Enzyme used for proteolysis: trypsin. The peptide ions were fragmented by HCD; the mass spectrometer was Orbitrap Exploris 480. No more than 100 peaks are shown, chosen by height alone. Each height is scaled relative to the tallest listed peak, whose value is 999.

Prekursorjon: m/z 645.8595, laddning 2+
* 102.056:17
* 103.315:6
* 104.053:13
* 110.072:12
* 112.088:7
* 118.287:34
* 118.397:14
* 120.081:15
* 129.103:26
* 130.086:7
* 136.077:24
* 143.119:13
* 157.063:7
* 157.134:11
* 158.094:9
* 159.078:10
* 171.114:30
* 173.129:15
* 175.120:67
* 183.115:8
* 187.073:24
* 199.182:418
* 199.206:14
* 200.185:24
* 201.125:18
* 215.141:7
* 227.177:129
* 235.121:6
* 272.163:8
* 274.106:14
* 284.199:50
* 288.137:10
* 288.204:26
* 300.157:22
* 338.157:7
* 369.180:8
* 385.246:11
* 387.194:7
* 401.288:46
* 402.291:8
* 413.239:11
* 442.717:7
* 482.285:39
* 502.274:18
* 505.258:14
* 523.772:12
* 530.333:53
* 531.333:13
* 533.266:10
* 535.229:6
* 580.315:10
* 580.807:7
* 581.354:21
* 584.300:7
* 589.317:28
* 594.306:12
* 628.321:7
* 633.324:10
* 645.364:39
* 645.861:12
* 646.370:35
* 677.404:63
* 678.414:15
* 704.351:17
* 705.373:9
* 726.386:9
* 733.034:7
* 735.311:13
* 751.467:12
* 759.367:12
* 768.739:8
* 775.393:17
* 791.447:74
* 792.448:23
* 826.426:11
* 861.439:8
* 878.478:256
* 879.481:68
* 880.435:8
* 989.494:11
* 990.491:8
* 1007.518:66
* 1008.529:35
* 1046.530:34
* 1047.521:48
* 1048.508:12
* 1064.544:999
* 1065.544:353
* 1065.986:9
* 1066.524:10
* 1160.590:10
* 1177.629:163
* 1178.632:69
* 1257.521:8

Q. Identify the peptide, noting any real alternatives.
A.
* ILGESNFELLR (0.99)

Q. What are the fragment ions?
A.
- 1064.544: y(9)
- 199.182: a(2)
- 1065.544: y(9) 13C
- 878.478: y(7)
- 1177.629: y(10)
- 227.177: b(2)
- 791.447: y(6)
- 1178.632: y(10) 13C
- 879.481: y(7) 13C
- 175.120: y(1)
- 1007.518: y(8)
- 677.404: y(5)
- 530.333: y(4)
- 284.199: b(3)
- 1047.521: y(9)-17
- 401.288: y(3)
- 1008.529: y(8) 13C
- 1046.530: y(9)-18
- 171.114: int LG
- 589.317: y(10)^2+
- 288.204: y(2)
- 187.073: int GE
- 200.185: a(2) 13C
- 792.448: y(6) 13C
- 300.157: int LGE
- 102.056: E immonium
- 120.081: F immonium
- 274.106: int GES
- 143.119: int LG-28
- 531.333: y(4) 13C
- 645.861: precursor^2+
- 523.772: y(9)-18^2+
- 413.239: b(4)
- 385.246: a(4)
- 159.078: int GE-28
- 580.315: y(10)-18^2+
- 158.094: y(1)-17
- 402.291: y(3) 13C
- 580.807: y(10)-17^2+
- 112.088: R-17 immonium